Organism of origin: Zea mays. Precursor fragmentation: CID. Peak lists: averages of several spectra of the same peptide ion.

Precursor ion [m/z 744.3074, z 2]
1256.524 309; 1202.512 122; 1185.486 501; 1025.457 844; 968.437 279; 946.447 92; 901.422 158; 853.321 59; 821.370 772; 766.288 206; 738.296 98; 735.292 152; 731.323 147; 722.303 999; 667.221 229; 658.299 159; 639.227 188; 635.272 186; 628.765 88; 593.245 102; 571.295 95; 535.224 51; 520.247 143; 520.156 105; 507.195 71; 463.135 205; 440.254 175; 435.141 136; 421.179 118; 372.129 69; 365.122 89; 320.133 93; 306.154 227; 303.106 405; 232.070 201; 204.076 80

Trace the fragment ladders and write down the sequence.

The neutral mass is 1486.600 Da for the 2+ precursor at m/z 744.3074.

The y ions, taken from the C-terminus, build up from water plus a proton (19.018):
y2 306.154: +287.136 = a gap (could be M + R, or T + W, in either order)
y3 421.179: +115.025 = D
y4 520.247: +99.068 = V
y5 635.272: +115.025 = D
y6 722.303: +87.031 = S
y7 821.370: +99.067 = V
y8 968.437: +147.067 = F
y9 1025.457: +57.020 = G
y 1185.486: +160.029 = a gap (could be C + G, in either order)
y 1256.524: +71.038 = A
Last y -> MH+ (whole peptide): 231.08 = a gap (could be C + Q, in either order)

Starting from a proton (1.007), the b series reads from the N-terminus:
b2 232.070: +231.063 = a gap (could be C + Q, in either order)
b3 303.106: +71.036 = A
b 463.135: +160.029 = a gap (could be C + G, in either order)
b 520.156: +57.021 = G
b 667.221: +147.065 = F
b 766.288: +99.067 = V
b 853.321: +87.033 = S

Result: [231.063]A[160.029]GFVSDVD[287.136], incomplete where a mass is shown.

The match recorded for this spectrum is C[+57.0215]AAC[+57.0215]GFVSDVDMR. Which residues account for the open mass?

231.063: C[+57.0215]A, 231.068 by calculation
160.029: C[+57.0215], 160.031 by calculation
287.136: MR, 287.142 by calculation
The peptide's calculated mass is 1486.600 Da.

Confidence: 99%
Explained peaks:
y2+ 306.154
y3+ 421.179
y4+ 520.247
y5+ 635.272
y6+ 722.303
y7+ 821.370
y8+ 968.437
y9+ 1025.457
y10+ 1185.486
y10++ 593.245
y11+ 1256.524
y11++ 628.765
b2+ 232.070
b3+ 303.106
b4+ 463.135
b5+ 520.156
b6+ 667.221
b7+ 766.288
b8+ 853.321
a2+ 204.076
a4+ 435.141
a6+ 639.227
a7+ 738.296
p-H2O++ 735.292
int(C[+57.0215]GF) 365.122